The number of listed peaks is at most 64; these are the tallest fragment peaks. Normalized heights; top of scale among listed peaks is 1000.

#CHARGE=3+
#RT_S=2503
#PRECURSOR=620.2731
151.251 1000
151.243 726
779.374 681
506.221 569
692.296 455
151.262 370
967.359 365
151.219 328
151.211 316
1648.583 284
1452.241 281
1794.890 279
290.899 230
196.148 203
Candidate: SIRDSGYIDC[Carbamidomethyl]WDSER
Confidence: 0.90
Mods: carbamidomethylation on C10
Precursor error: +1.2 ppm
Matched intensity: 34%
Cleavages seen: 4 of 14
From protein: LIM and calponin homology domains-containing protein 1 (LIMCH1, Q9UPQ0)
Position in protein: 173-187
Measured neutral mass: 1857.797 Da
Order not shown by the fragments: S1-Y7, D9-C10, D12-R15
Peak labels:
mz,ion
506.221,y4
692.296,y5 +W
967.359,y7 +DC[Carbamidomethyl]
779.374,b7

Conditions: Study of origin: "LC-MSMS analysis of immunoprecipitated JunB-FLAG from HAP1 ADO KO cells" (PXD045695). Material from Homo sapiens was analysed. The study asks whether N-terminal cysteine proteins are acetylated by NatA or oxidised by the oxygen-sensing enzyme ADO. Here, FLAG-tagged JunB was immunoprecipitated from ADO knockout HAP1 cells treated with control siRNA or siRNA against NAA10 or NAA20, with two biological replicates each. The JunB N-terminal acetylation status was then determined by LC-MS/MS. Digested with trypsin. Mass spectrometer Orbitrap Eclipse, fragmentation HCD.